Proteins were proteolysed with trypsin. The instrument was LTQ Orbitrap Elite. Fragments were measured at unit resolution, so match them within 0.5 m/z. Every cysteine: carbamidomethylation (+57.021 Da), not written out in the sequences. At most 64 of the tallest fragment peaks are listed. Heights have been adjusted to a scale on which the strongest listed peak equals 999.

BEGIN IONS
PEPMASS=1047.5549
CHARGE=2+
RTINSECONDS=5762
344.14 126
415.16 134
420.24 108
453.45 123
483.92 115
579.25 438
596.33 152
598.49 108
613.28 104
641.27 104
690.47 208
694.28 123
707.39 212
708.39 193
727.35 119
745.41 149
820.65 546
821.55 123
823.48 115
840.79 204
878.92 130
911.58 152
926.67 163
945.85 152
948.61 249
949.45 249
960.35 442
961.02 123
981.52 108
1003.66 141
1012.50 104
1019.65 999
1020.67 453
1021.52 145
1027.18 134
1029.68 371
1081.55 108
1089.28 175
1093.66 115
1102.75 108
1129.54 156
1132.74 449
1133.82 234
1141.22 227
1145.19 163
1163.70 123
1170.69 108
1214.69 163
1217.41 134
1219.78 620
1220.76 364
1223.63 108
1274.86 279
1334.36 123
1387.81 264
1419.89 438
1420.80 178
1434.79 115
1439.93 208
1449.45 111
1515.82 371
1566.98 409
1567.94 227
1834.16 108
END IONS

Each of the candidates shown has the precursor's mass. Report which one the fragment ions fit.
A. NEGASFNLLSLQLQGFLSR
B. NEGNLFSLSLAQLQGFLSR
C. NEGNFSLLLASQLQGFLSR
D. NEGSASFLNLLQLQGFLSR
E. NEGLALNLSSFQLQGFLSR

Option B.

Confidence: very strong, 99%
Fragment ions: y5 579.25, y6 707.39, y7 820.65, y8 948.61, y9 1019.65, y10 1132.74, y11 1219.78, y13 1419.89, y14 1566.98, y15^2 840.79, b4 415.16, b12 1274.86, b13 1387.81, b14 1515.82, y6-17 690.47, b7-17 745.41, b11-17 1129.54, y7 M+1 821.55, y9 M+1 1020.67, y10 M+1 1133.82, y11 M+1 1220.76, y13 M+1 1420.80, y14 M+1 1567.94